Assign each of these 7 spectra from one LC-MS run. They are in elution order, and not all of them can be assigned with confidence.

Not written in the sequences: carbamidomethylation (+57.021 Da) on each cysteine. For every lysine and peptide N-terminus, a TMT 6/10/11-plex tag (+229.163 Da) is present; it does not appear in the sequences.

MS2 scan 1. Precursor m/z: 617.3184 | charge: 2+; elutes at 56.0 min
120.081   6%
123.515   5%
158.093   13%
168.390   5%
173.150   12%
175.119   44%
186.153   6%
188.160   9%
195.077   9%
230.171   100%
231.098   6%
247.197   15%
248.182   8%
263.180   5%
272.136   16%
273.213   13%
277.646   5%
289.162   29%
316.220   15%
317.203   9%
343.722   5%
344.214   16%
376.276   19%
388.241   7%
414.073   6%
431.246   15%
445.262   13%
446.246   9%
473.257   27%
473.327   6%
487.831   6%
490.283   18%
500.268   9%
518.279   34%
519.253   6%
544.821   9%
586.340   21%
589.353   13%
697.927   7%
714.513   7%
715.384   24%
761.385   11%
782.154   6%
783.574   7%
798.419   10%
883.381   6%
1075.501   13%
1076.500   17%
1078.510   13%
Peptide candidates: {"NELETENR": "highly likely"}
Mass error: +1.8 ppm; Intensity explained: 50%; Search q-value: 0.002; Taxon: Mus musculus
Annotated peaks:
120.081   6% "?"
123.515   5% "?"
158.093   13% "y1-NH3"
168.390   5% "?"
173.150   12% "?"
175.119   44% "y1"
186.153   6% "?"
188.160   9% "?"
195.077   9% "?"
230.171   100% "intact tag"
231.098   6% "?"
247.197   15% "?"
248.182   8% "?"
263.180   5% "?"
272.136   16% "y2-NH3"
273.213   13% "?"
277.646   5% "?"
289.162   29% "y2"
316.220   15% "a1"
317.203   9% "?"
343.722   5% "?"
344.214   16% "b1"
376.276   19% "?"
388.241   7% "?"
414.073   6% "?"
431.246   15% "?"
445.262   13% "a2"
446.246   9% "?"
473.257   27% "b2"
473.327   6% "?"
487.831   6% "?"
490.283   18% "?"
500.268   9% "?"
518.279   34% "?"
519.253   6% "y4"
544.821   9% "?"
586.340   21% "b3"
589.353   13% "?"
697.927   7% "?"
714.513   7% "?"
715.384   24% "b4"
761.385   11% "y6"
782.154   6% "?"
783.574   7% "?"
798.419   10% "b5-H2O"
883.381   6% "?"
1075.501   13% "?"
1076.500   17% "?"
1078.510   13% "?"

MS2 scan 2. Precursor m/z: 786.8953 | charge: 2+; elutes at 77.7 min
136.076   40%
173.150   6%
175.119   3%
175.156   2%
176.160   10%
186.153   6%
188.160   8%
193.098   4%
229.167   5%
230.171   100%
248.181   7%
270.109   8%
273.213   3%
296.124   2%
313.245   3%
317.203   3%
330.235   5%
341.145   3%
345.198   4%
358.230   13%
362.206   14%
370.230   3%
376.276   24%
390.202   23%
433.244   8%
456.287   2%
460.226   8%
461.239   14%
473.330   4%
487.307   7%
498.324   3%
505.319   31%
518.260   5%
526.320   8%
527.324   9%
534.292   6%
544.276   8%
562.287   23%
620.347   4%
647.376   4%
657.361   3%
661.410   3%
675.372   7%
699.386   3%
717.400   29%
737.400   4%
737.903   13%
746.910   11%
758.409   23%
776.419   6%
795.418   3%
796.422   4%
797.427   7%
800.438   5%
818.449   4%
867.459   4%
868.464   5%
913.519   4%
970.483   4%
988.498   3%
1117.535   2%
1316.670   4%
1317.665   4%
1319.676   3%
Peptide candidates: {"CATIT[Phospho]PDEK": "almost certain"}
Mass error: +5.6 ppm; Intensity explained: 59%; Taxon: Mus musculus
Annotated peaks:
136.076   40% "?"
173.150   6% "?"
175.119   3% "?"
175.156   2% "?"
176.160   10% "?"
186.153   6% "?"
188.160   8% "?"
193.098   4% "?"
229.167   5% "?"
230.171   100% "intact tag"
248.181   7% "?"
270.109   8% "?"
273.213   3% "?"
296.124   2% "?"
313.245   3% "?"
317.203   3% "?"
330.235   5% "?"
341.145   3% "?"
345.198   4% "?"
358.230   13% "?"
362.206   14% "a1"
370.230   3% "?"
376.276   24% "y1"
390.202   23% "b1"
433.244   8% "a2"
456.287   2% "?"
460.226   8% "?"
461.239   14% "b2"
473.330   4% "?"
487.307   7% "y2-H2O"
498.324   3% "?"
505.319   31% "y2"
518.260   5% "?"
526.320   8% "?"
527.324   9% "?"
534.292   6% "a3"
544.276   8% "b3-H2O"
562.287   23% "b3"
620.347   4% "y3"
647.376   4% "a4"
657.361   3% "b4-H2O"
661.410   3% "?"
675.372   7% "b4"
699.386   3% "y4-H2O"
717.400   29% "y4"
737.400   4% "?"
737.903   13% "parent-H3PO4²⁺"
746.910   11% "?"
758.409   23% "b5-H3PO4"
776.419   6% "?"
795.418   3% "?"
796.422   4% "?"
797.427   7% "?"
800.438   5% "y5-H3PO4"
818.449   4% "?"
867.459   4% "?"
868.464   5% "?"
913.519   4% "y6-H3PO4"
970.483   4% "b7-H3PO4"
988.498   3% "?"
1117.535   2% "?"
1316.670   4% "?"
1317.665   4% "?"
1319.676   3% "?"

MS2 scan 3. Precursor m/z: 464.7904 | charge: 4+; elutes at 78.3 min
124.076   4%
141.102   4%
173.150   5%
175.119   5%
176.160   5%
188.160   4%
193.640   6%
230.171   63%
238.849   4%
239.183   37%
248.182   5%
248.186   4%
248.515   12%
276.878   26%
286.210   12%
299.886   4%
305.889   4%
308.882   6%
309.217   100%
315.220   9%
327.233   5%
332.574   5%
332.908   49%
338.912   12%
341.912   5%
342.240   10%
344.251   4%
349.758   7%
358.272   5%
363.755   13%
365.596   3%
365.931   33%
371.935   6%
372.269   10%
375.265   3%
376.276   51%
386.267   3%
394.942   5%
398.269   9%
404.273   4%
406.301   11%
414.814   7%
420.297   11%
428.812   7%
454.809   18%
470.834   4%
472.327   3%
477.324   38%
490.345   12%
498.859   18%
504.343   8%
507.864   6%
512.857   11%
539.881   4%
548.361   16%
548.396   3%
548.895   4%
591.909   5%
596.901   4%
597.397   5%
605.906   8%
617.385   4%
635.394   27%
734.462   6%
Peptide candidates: {"RKIS[Phospho]VVSATK": "almost certain"}
Mass error: +3.2 ppm; Intensity explained: 37%; Taxon: Mus musculus
Annotated peaks:
124.076   4% "?"
141.102   4% "?"
173.150   5% "?"
175.119   5% "?"
176.160   5% "?"
188.160   4% "?"
193.640   6% "b1²⁺"
230.171   63% "intact tag"
238.849   4% "?"
239.183   37% "?"
248.182   5% "?"
248.186   4% "?"
248.515   12% "b2³⁺"
276.878   26% "?"
286.210   12% "b3³⁺"
299.886   4% "?"
305.889   4% "?"
308.882   6% "?"
309.217   100% "?"
315.220   9% "?"
327.233   5% "?"
332.574   5% "?"
332.908   49% "?"
338.912   12% "?"
341.912   5% "?"
342.240   10% "?"
344.251   4% "?"
349.758   7% "?"
358.272   5% "?"
363.755   13% "b2-NH3²⁺"
365.596   3% "?"
365.931   33% "?"
371.935   6% "?"
372.269   10% "b2²⁺"
375.265   3% "?"
376.276   51% "y1"
386.267   3% "?"
394.942   5% "?"
398.269   9% "?"
404.273   4% "?"
406.301   11% "?"
414.814   7% "?"
420.297   11% "b3-NH3²⁺"
428.812   7% "b3²⁺"
454.809   18% "?"
470.834   4% "?"
472.327   3% "?"
477.324   38% "y2"
490.345   12% "?"
498.859   18% "?"
504.343   8% "?"
507.864   6% "?"
512.857   11% "b5-H3PO4²⁺"
539.881   4% "?"
548.361   16% "y3"
548.396   3% "?"
548.895   4% "?"
591.909   5% "?"
596.901   4% "?"
597.397   5% "?"
605.906   8% "b7-H3PO4²⁺"
617.385   4% "y4-H2O"
635.394   27% "y4"
734.462   6% "y5"

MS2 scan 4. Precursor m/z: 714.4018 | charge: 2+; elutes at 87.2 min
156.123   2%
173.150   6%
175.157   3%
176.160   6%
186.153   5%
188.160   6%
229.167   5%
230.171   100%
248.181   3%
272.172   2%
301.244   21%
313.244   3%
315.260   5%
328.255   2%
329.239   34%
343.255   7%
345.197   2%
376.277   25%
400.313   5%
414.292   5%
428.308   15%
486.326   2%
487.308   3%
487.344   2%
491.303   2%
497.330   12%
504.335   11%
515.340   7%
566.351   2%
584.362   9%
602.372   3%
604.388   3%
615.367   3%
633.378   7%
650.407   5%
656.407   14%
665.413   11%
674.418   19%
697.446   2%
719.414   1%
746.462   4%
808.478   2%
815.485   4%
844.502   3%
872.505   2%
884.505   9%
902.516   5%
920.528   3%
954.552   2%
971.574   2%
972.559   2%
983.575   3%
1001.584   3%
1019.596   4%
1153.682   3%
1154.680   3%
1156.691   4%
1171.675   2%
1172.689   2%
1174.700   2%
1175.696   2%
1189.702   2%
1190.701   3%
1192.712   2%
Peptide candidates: {"VVSS[Phospho]IEQK": "highly likely"}
Mass error: +3.6 ppm; Intensity explained: 63%
Annotated peaks:
156.123   2% "?"
173.150   6% "?"
175.157   3% "?"
176.160   6% "?"
186.153   5% "?"
188.160   6% "?"
229.167   5% "?"
230.171   100% "intact tag"
248.181   3% "?"
272.172   2% "?"
301.244   21% "a1"
313.244   3% "?"
315.260   5% "?"
328.255   2% "?"
329.239   34% "b1"
343.255   7% "?"
345.197   2% "?"
376.277   25% "y1"
400.313   5% "a2"
414.292   5% "?"
428.308   15% "b2"
486.326   2% "y2-H2O"
487.308   3% "y2-NH3"
487.344   2% "a3"
491.303   2% "?"
497.330   12% "b3-H2O"
504.335   11% "y2"
515.340   7% "b3"
566.351   2% "?"
584.362   9% "b4-H3PO4"
602.372   3% "?"
604.388   3% "?"
615.367   3% "y3-H2O"
633.378   7% "y3"
650.407   5% "?"
656.407   14% "?"
665.413   11% "parent-H3PO4²⁺"
674.418   19% "?"
697.446   2% "b5-H3PO4"
719.414   1% "?"
746.462   4% "y4"
808.478   2% "?"
815.485   4% "y5-H3PO4"
844.502   3% "?"
872.505   2% "?"
884.505   9% "?"
902.516   5% "y6-H3PO4"
920.528   3% "?"
954.552   2% "b7-H3PO4"
971.574   2% "?"
972.559   2% "?"
983.575   3% "?"
1001.584   3% "y7-H3PO4"
1019.596   4% "?"
1153.682   3% "?"
1154.680   3% "?"
1156.691   4% "?"
1171.675   2% "?"
1172.689   2% "?"
1174.700   2% "?"
1175.696   2% "?"
1189.702   2% "?"
1190.701   3% "?"
1192.712   2% "?"

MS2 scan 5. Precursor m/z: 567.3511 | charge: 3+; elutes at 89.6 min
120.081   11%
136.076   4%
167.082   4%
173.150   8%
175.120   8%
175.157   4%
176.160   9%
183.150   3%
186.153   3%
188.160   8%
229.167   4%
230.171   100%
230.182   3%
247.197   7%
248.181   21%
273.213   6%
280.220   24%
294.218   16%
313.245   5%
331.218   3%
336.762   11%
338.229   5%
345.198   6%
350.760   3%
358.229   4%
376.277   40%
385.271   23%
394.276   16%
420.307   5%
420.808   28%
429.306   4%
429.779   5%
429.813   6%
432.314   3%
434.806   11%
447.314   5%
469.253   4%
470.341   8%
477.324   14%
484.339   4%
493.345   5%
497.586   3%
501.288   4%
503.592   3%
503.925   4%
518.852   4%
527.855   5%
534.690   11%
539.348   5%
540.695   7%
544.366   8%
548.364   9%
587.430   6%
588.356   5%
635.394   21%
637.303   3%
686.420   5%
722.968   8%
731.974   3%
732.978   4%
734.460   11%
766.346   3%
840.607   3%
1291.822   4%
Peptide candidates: {"KIS[Phospho]VVSATK": "highly likely"}
Mass error: +3.6 ppm; Intensity explained: 46%; Taxon: Mus musculus
Annotated peaks:
120.081   11% "?"
136.076   4% "?"
167.082   4% "?"
173.150   8% "?"
175.120   8% "?"
175.157   4% "?"
176.160   9% "?"
183.150   3% "?"
186.153   3% "?"
188.160   8% "?"
229.167   4% "?"
230.171   100% "intact tag"
230.182   3% "?"
247.197   7% "?"
248.181   21% "?"
273.213   6% "?"
280.220   24% "?"
294.218   16% "b1²⁺"
313.245   5% "?"
331.218   3% "?"
336.762   11% "?"
338.229   5% "?"
345.198   6% "?"
350.760   3% "b2²⁺"
358.229   4% "?"
376.277   40% "y1"
385.271   23% "b3-H3PO4²⁺"
394.276   16% "?"
420.307   5% "?"
420.808   28% "?"
429.306   4% "?"
429.779   5% "?"
429.813   6% "?"
432.314   3% "?"
434.806   11% "b4-H3PO4²⁺"
447.314   5% "?"
469.253   4% "?"
470.341   8% "?"
477.324   14% "y2"
484.339   4% "b5-H3PO4²⁺"
493.345   5% "?"
497.586   3% "?"
501.288   4% "?"
503.592   3% "?"
503.925   4% "?"
518.852   4% "?"
527.855   5% "b6-H3PO4²⁺"
534.690   11% "parent-H3PO4³⁺"
539.348   5% "?"
540.695   7% "?"
544.366   8% "?"
548.364   9% "y3"
587.430   6% "b1"
588.356   5% "?"
635.394   21% "y4"
637.303   3% "?"
686.420   5% "?"
722.968   8% "?"
731.974   3% "?"
732.978   4% "?"
734.460   11% "y5"
766.346   3% "?"
840.607   3% "?"
1291.822   4% "?"

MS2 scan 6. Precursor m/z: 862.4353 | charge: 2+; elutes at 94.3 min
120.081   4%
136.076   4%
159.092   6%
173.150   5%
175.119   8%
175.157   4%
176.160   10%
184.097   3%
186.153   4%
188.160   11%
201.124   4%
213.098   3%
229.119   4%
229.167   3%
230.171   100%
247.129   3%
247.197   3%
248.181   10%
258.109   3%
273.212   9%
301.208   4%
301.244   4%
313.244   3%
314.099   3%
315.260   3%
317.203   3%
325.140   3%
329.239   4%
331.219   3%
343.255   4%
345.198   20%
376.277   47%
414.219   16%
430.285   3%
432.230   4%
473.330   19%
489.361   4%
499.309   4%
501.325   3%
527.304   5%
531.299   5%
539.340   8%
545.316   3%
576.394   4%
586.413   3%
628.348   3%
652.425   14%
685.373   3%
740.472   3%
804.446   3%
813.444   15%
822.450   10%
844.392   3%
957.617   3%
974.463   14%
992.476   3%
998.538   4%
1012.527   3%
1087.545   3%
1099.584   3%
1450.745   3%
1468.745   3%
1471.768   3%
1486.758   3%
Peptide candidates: {"DSLT[Phospho]GSSDLYK": "about even", "DS[Phospho]LTGSSDLYK": "about even"}
Taxon: Mus musculus
Annotated peaks, taking the likeliest candidate:
120.081   4% "?"
136.076   4% "Imm-Y"
159.092   6% "?"
173.150   5% "?"
175.119   8% "?"
175.157   4% "?"
176.160   10% "?"
184.097   3% "?"
186.153   4% "?"
188.160   11% "?"
201.124   4% "?"
213.098   3% "?"
229.119   4% "?"
229.167   3% "?"
230.171   100% "intact tag"
247.129   3% "?"
247.197   3% "?"
248.181   10% "?"
258.109   3% "?"
273.212   9% "?"
301.208   4% "?"
301.244   4% "?"
313.244   3% "?"
314.099   3% "?"
315.260   3% "?"
317.203   3% "a1"
325.140   3% "?"
329.239   4% "?"
331.219   3% "?"
343.255   4% "?"
345.198   20% "b1"
376.277   47% "y1"
414.219   16% "b2-H2O"
430.285   3% "?"
432.230   4% "b2"
473.330   19% "?"
489.361   4% "?"
499.309   4% "?"
501.325   3% "?"
527.304   5% "b3-H2O"
531.299   5% "?"
539.340   8% "y2"
545.316   3% "b3"
576.394   4% "?"
586.413   3% "?"
628.348   3% "b4-H3PO4"
652.425   14% "y3"
685.373   3% "b5-H3PO4"
740.472   3% "?"
804.446   3% "?"
813.444   15% "parent-H3PO4²⁺"
822.450   10% "?"
844.392   3% "?"
957.617   3% "?"
974.463   14% "b8-H3PO4"
992.476   3% "?"
998.538   4% "y7"
1012.527   3% "?"
1087.545   3% "b9-H3PO4"
1099.584   3% "?"
1450.745   3% "?"
1468.745   3% "?"
1471.768   3% "?"
1486.758   3% "?"

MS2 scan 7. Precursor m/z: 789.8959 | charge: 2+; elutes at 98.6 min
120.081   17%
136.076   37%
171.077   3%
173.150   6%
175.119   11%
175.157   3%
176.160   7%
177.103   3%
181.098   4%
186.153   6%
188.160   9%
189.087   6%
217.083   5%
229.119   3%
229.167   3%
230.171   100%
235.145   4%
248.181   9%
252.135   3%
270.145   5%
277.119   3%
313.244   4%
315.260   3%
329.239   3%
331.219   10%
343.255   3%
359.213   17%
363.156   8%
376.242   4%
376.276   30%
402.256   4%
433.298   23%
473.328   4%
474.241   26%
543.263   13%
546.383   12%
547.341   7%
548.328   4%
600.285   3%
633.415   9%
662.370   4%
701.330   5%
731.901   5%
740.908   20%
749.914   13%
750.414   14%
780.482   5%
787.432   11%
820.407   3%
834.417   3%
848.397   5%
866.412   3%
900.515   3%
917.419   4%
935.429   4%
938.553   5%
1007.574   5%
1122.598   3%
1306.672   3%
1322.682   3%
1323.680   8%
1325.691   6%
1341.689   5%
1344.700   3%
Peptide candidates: {"EDS[Phospho]GTFSLGK": "almost certain"}
Mass error: +1.8 ppm; Intensity explained: 54%; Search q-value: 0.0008; Taxon: Mus musculus
Annotated peaks:
120.081   17% "Imm-F"
136.076   37% "?"
171.077   3% "?"
173.150   6% "?"
175.119   11% "?"
175.157   3% "?"
176.160   7% "?"
177.103   3% "?"
181.098   4% "?"
186.153   6% "?"
188.160   9% "?"
189.087   6% "?"
217.083   5% "?"
229.119   3% "?"
229.167   3% "?"
230.171   100% "intact tag"
235.145   4% "?"
248.181   9% "?"
252.135   3% "?"
270.145   5% "?"
277.119   3% "?"
313.244   4% "?"
315.260   3% "?"
329.239   3% "?"
331.219   10% "a1"
343.255   3% "?"
359.213   17% "b1"
363.156   8% "?"
376.242   4% "?"
376.276   30% "y1"
402.256   4% "?"
433.298   23% "y2"
473.328   4% "?"
474.241   26% "b2"
543.263   13% "b3-H3PO4"
546.383   12% "y3"
547.341   7% "?"
548.328   4% "?"
600.285   3% "b4-H3PO4"
633.415   9% "y4"
662.370   4% "?"
701.330   5% "b5-H3PO4"
731.901   5% "?"
740.908   20% "parent-H3PO4²⁺"
749.914   13% "?"
750.414   14% "?"
780.482   5% "y5"
787.432   11% "?"
820.407   3% "?"
834.417   3% "?"
848.397   5% "b6-H3PO4"
866.412   3% "?"
900.515   3% "?"
917.419   4% "?"
935.429   4% "b7-H3PO4"
938.553   5% "y7"
1007.574   5% "y8-H3PO4"
1122.598   3% "y9-H3PO4"
1306.672   3% "?"
1322.682   3% "?"
1323.680   8% "?"
1325.691   6% "?"
1341.689   5% "?"
1344.700   3% "?"

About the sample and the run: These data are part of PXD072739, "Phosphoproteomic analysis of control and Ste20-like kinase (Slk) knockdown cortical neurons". The sample under study is from Mus musculus. Recorded for this sample: material: cultured cortical neurons; time: 14-15 days in vitro; medium: Basal Medium Eagle with B-27, FBS, glucose, L-glutamine; extract: phosphopeptide enrichment; mixed conditions: control vector (channels 126-128C) and Slk knockdown shRNA (channels 129N-131). The protease used was trypsin. Instrument: Q Exactive (fragmentation by HCD).